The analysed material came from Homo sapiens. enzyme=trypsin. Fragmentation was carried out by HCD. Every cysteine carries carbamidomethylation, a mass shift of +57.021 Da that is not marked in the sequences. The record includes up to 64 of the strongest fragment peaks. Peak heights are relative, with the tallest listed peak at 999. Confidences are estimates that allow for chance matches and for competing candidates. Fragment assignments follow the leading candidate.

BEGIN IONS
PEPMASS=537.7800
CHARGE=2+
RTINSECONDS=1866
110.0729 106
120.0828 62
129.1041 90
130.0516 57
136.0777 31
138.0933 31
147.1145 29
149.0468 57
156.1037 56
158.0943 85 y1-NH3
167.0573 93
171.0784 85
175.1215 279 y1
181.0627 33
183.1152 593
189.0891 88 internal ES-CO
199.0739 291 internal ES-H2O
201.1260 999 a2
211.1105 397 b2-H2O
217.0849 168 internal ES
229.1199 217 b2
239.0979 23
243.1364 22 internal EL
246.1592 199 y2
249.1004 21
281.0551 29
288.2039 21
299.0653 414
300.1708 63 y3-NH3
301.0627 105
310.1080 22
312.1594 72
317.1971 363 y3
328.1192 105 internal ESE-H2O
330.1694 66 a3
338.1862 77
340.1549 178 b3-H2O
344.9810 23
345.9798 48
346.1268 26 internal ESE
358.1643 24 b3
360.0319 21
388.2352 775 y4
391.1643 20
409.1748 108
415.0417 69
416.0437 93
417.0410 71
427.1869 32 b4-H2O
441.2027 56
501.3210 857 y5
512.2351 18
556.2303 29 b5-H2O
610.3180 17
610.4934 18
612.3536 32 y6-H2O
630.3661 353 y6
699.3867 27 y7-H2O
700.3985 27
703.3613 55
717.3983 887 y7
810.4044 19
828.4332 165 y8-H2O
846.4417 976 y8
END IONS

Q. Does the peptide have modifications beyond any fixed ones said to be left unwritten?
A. None to report.

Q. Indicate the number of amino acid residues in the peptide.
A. Length: 10 residues.

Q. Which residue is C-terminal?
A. R (arginine).

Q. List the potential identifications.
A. EVESELAAAR (confident)

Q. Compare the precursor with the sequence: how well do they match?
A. Against the calculated m/z of 537.7749, the error is +9.4 ppm.

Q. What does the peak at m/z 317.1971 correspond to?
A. The peak at m/z 317.1971 is assigned to y3, which represents the last 3 residues (AAR), charge 1+.

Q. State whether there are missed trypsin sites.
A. Zero missed sites.

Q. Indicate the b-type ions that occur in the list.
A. b2 and b3.